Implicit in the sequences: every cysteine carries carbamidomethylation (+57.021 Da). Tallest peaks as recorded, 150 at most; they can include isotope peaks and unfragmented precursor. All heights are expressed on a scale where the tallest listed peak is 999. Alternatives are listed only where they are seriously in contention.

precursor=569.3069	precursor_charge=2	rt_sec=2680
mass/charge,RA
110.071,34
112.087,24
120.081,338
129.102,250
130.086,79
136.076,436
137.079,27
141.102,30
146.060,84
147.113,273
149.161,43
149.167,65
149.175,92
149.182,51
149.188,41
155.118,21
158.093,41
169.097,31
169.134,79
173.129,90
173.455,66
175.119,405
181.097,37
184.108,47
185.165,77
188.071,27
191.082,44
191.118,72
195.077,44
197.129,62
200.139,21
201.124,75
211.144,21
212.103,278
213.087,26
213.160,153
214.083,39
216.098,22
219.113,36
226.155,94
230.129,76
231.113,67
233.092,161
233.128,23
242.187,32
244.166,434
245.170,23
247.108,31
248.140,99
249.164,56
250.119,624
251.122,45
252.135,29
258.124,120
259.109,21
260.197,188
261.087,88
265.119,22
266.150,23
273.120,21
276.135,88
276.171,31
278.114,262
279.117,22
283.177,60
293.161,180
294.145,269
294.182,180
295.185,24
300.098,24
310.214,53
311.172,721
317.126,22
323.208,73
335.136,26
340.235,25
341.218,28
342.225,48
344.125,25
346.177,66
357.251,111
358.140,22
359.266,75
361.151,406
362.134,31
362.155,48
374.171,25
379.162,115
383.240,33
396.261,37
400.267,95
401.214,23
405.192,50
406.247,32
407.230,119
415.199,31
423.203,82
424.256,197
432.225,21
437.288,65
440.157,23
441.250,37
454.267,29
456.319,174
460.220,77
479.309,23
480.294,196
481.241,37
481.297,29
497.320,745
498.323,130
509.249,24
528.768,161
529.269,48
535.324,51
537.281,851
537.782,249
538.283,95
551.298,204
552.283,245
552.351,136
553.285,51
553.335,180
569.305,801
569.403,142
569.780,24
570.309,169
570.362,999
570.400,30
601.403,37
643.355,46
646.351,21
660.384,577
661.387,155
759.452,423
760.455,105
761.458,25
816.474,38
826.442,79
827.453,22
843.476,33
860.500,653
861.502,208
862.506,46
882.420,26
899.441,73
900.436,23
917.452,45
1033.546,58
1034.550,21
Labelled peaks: 175.119 = y1 | 400.267 = y3 | 497.320 = y4 | 249.164 = y4^2+ | 660.384 = y5 | 759.452 = y6 | 860.500 = y7 | 278.114 = b2 | 379.162 = b3 | 158.093 = y1-17 | 383.240 = y3-17 | 479.309 = y4-18 | 480.294 = y4-17 | 643.355 = y5-17 | 843.476 = y7-17 | 261.087 = b2-17 | 361.151 = b3-18 | 362.134 = b3-17 | 460.220 = b4-18 | 250.119 = a2 | 569.305 = prec^2+ | 323.208 = internal-PPK | 112.087 = imm(R-17) | 136.076 = imm(Y) | 137.079 = imm(Y) iso1 | 251.122 = a2 iso1 | 279.117 = b2 iso1 | 362.155 = b3-18 iso1 | 481.297 = y4-17 iso1 | 498.323 = y4 iso1 | 661.387 = y5 iso1 | 760.455 = y6 iso1 | 761.458 = y6 iso2 | 861.502 = y7 iso1 | 862.506 = y7 iso2
Plausible peptides:
1) NYTVYPPKR (confidence 99%)
Modified residues: none
Molecular formula: C53H80N14O14
Matched intensity: 38%
Source protein: Uracil-DNA glycosylase (ung, Q8R634)
Location: 34-42

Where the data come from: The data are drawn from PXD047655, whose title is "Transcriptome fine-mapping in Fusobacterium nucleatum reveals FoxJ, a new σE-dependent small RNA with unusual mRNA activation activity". Taxon: Fusobacterium nucleatum subsp. nucleatum ATCC 23726. The sample: strain: ATCC 23726; material: cells; genome: NZ_CP028109.1. The digest was prepared with trypsin. Acquisition: HCD on Orbitrap Fusion.